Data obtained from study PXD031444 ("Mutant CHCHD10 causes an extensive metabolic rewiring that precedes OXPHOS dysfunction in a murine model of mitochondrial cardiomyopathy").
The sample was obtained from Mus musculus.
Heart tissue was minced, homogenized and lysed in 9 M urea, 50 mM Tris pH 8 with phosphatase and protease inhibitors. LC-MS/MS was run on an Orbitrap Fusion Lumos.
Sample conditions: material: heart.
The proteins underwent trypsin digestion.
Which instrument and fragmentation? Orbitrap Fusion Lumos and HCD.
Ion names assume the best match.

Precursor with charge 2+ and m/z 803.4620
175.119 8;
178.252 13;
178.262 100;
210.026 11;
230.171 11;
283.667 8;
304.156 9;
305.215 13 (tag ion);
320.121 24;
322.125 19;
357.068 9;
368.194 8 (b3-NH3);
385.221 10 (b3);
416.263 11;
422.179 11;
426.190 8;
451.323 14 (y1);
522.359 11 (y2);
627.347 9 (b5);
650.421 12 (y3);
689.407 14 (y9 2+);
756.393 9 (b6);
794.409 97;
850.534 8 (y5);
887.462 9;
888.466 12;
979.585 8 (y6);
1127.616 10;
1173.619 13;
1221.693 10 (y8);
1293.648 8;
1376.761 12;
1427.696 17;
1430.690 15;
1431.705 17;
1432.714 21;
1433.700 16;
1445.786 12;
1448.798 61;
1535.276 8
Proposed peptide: LDRLEETVQAK[+304.2071] 99%
Elemental formula: C63[13C]7H121N17[15N]2O23; Precursor error: +2.3 ppm; Share of listed intensity explained: 18%; Protein: Coronin-1A (Coro1a, O89053); Location: 451-461; Protein's organism: Mus musculus; Residues the ladder does not order: L1-D2, L4-E5, T7-V8